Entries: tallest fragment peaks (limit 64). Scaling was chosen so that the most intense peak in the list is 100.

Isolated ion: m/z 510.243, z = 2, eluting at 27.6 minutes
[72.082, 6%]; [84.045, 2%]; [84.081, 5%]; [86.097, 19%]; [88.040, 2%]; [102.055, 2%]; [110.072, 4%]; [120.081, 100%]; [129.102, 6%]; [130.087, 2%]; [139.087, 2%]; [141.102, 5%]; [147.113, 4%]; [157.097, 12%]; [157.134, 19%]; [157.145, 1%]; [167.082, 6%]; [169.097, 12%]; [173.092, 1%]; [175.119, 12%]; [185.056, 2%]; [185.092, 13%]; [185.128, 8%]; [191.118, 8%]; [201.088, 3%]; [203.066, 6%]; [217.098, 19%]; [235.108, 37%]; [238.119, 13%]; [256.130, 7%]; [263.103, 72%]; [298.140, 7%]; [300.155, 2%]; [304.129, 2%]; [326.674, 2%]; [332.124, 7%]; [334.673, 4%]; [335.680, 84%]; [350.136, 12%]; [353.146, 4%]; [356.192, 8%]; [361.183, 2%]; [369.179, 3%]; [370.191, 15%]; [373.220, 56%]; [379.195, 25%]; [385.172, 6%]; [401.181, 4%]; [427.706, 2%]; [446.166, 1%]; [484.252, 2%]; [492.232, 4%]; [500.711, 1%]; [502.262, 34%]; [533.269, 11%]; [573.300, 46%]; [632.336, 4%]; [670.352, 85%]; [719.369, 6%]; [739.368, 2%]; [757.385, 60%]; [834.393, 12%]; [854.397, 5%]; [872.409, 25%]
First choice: AYDPEAPTR (weak); AYDPAEPTR (weak)
Measured neutral mass: 1018.471 Da
Fragment annotation under the best match:
[72.082, 6%] [?]; [84.045, 2%] [imm. E-H2O]; [84.081, 5%] [?]; [86.097, 19%] [?]; [88.040, 2%] [imm. D]; [102.055, 2%] [imm. E]; [110.072, 4%] [?]; [120.081, 100%] [?]; [129.102, 6%] [?]; [130.087, 2%] [?]; [139.087, 2%] [?]; [141.102, 5%] [?]; [147.113, 4%] [?]; [157.097, 12%] [?]; [157.134, 19%] [?]; [157.145, 1%] [?]; [167.082, 6%] [?]; [169.097, 12%] [?]; [173.092, 1%] [?]; [175.119, 12%] [y1]; [185.056, 2%] [?]; [185.092, 13%] [?]; [185.128, 8%] [?]; [191.118, 8%] [?]; [201.088, 3%] [?]; [203.066, 6%] [?]; [217.098, 19%] [b2-H2O]; [235.108, 37%] [b2]; [238.119, 13%] [?]; [256.130, 7%] [?]; [263.103, 72%] [?]; [298.140, 7%] [int. PEA]; [300.155, 2%] [?]; [304.129, 2%] [?]; [326.674, 2%] [y6-H2O++]; [332.124, 7%] [b3-H2O]; [334.673, 4%] [?]; [335.680, 84%] [y6++]; [350.136, 12%] [b3]; [353.146, 4%] [?]; [356.192, 8%] [y3-NH3]; [361.183, 2%] [?]; [369.179, 3%] [?]; [370.191, 15%] [?]; [373.220, 56%] [y3]; [379.195, 25%] [?]; [385.172, 6%] [?]; [401.181, 4%] [?]; [427.706, 2%] [?]; [446.166, 1%] [?]; [484.252, 2%] [?]; [492.232, 4%] [?]; [500.711, 1%] [?]; [502.262, 34%] [?]; [533.269, 11%] [?]; [573.300, 46%] [y5]; [632.336, 4%] [?]; [670.352, 85%] [y6]; [719.369, 6%] [?]; [739.368, 2%] [?]; [757.385, 60%] [?]; [834.393, 12%] [?]; [854.397, 5%] [?]; [872.409, 25%] [?]

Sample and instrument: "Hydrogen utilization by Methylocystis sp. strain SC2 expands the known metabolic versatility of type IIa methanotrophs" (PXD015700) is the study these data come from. Species: Methylocystis hydrogenophila. Digestion enzyme: trypsin. Acquired on Q Exactive.